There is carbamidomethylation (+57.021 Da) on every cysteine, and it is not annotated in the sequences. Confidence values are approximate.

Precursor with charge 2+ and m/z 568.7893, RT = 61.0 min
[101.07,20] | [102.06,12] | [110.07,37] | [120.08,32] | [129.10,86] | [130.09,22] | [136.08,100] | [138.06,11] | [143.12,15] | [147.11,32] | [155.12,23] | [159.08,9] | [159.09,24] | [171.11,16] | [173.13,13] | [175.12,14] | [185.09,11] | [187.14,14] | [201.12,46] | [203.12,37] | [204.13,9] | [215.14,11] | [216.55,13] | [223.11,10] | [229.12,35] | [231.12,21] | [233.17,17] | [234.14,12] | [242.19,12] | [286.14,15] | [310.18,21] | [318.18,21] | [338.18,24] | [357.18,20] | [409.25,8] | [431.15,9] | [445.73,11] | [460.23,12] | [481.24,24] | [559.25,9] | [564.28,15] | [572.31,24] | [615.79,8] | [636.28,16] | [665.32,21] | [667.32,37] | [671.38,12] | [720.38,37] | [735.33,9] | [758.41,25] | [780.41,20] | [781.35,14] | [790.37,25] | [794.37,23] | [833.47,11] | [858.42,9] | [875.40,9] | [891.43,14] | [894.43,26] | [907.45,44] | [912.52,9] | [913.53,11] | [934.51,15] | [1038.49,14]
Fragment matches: 147.11 y1, 204.13 y2, 318.18 y3, 481.24 y4, 667.32 y5, 780.41 y6, 229.12 b2, 357.18 b3, 129.10 y1-H2O, 130.09 y1-NH3, 891.43 y7-NH3, 201.12 a2, 101.07 Imm-Q, 102.06 Imm-E, 136.08 Imm-Y, 159.09 Imm-W
Best hit: VEQLWYNGK [very high, 99%]
Modified residues: none | Precursor error: -1.9 ppm | Backbone bonds with an ion: 7 of 8 | Protein match: Diamine oxidase [copper-containing] (Aoc1, Q8JZQ5) | Position in protein: 233-241

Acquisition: Sample organism: Mus musculus. Experimental condition: genotype: wild type; health: healthy. Digestion was done with trypsin. Acquired on Q Exactive HF-X with HCD.